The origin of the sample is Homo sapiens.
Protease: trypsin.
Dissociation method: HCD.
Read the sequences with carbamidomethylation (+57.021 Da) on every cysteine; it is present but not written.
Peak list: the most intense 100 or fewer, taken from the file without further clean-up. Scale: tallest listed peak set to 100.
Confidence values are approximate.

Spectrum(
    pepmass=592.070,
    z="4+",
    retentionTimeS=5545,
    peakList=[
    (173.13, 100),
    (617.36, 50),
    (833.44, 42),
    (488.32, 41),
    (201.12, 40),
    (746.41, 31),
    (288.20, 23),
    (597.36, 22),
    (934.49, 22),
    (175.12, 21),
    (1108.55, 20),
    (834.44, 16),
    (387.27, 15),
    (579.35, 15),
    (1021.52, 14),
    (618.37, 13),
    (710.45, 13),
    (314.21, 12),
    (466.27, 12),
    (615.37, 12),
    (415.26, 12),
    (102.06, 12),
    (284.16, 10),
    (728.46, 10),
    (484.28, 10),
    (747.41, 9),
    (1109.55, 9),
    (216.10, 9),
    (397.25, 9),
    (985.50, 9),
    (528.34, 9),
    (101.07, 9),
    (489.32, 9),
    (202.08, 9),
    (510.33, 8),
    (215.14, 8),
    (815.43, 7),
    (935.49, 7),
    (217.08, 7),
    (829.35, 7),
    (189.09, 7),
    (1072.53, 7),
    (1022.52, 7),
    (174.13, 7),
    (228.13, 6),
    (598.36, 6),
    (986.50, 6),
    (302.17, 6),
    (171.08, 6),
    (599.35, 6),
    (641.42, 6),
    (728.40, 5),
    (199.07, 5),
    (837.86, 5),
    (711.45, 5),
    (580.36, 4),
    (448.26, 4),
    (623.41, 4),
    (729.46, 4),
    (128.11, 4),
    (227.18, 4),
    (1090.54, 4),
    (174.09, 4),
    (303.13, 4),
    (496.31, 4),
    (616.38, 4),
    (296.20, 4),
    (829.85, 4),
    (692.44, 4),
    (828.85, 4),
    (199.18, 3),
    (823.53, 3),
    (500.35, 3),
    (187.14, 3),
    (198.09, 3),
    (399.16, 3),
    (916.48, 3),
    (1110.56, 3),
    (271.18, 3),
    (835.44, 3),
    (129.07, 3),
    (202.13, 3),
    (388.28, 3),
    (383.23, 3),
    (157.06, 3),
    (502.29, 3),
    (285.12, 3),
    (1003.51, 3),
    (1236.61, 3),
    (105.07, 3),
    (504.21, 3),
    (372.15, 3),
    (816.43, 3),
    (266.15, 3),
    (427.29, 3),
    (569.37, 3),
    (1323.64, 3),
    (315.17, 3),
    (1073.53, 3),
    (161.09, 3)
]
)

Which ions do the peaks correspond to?
y_1 +R 175.12, y_2 +L 288.20, y_3 +V 387.27, y_4 +T 488.32, y_5 +E 617.36, y_6 +E 746.41, y_7 +S 833.44, y_8 +T 934.49, y_9 +S 1021.52, y_10 +S 1108.55, y_11 +Q 1236.61, y_12 +S 1323.64, b_2 +SI 201.12, b_3 +L 314.21, b_4 +T 415.26, b_5 +S 502.29, b_6 +L 615.37, b_7 +L 728.46, y_2-NH3 271.18, y_5-H2O 599.35, y_6-H2O 728.40, y_7-H2O 815.43, y_8-H2O 916.48, y_9-H2O 1003.51, y_10-H2O 1090.54, b_3-H2O 296.20, b_4-H2O 397.25, b_5-H2O 484.28, b_6-H2O 597.36, b_7-H2O 710.45, b_8-H2O 823.53, a_2 173.13, internal TS-CO 161.09, internal TS-H2O 171.08, internal NS-CO 174.09, internal LT-CO 187.14, internal TS 189.09, internal SQ-H2O 198.09, internal SE-H2O 199.07, internal IL-CO 199.18, internal NS 202.08, internal LT 215.14, internal SQ 216.10, internal SE 217.08, internal IL 227.18, internal LN 228.13, internal LTS-H2O 284.16, internal SSQ-H2O 285.12, internal LTS 302.17, internal SSQ 303.13, internal LNS 315.17, internal SLLL 427.29, immonium Q 101.07, immonium E 102.06, a_2 M+1 174.13, b_2 M+1 202.13, y_3 M+1 388.28, y_4 M+1 489.32, b_6-H2O M+1 598.36, b_6 M+1 616.38, y_5 M+1 618.37, b_7-H2O M+1 711.45, b_7 M+1 729.46, y_6 M+1 747.41, y_7-H2O M+1 816.43, y_7 M+1 834.44, y_7 M+2 835.44, y_8 M+1 935.49, y_9 M+1 1022.52, y_10 M+1 1109.55, y_10 M+2 1110.56

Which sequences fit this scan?
SILTSLLLNSSQSSTSEETVLR
Reliability: 0.99

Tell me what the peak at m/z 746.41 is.
The peak at m/z 746.41 comes from y_6, that is, the last 6 residues (EETVLR), charge 1+.

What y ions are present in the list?
y1, y2, y3, y4, y5, y6, y7, y8, y9, y10, y11 and y12.

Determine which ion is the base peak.
At m/z 173.13: a_2, corresponding to the first 2 residues (SI), charge 1+, minus CO.